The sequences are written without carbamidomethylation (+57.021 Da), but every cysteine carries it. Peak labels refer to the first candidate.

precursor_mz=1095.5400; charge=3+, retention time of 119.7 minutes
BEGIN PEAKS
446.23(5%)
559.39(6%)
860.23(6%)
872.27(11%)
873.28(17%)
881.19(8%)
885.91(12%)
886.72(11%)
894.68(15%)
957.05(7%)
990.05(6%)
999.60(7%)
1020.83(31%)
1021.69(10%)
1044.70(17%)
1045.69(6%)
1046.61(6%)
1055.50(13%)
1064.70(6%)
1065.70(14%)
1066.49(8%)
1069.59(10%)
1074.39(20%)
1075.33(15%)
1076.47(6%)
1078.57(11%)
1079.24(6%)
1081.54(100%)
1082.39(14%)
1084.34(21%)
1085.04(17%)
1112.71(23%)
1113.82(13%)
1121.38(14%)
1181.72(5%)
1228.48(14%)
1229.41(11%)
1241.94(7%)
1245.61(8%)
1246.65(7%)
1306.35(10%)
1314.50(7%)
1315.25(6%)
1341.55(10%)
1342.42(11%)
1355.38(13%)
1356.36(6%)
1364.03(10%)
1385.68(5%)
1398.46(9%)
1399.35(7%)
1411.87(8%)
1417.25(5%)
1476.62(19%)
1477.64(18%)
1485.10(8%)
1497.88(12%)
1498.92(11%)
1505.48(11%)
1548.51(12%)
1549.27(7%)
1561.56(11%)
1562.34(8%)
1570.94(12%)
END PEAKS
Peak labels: 446.23 (y4), 559.39 (y5), 1044.70 (y9), 1497.88 (y13), 1020.83 (y17^2), 1245.61 (b10), 894.68 (b14^2), 1121.38 (b18^2), 1364.03 (b22^2), 1485.10 (b24^2), 1228.48 (b10-NH3), 1045.69 (y9 13C), 1229.41 (b10-NH3 13C), 1246.65 (b10 13C)
Sequence: [Carbamyl]-NMERLNQSNDRLCIPQIDEEQVLEGLK
Chance of being right: 35%
Other candidates: nothing close

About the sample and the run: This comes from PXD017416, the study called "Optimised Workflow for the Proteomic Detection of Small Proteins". The sample was obtained from Bacillus subtilis subsp. subtilis str. 168. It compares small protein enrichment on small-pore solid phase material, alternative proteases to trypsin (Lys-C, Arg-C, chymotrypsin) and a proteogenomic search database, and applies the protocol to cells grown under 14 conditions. Recorded for this sample: strain: 168 trp+; material: cells; extract: Lys-C digest; method: LTQ Orbitrap Elite, CID. The enzyme used for digestion was trypsin. The experiment used CID for fragmentation. MS2 resolution: low (0.5 m/z tolerance).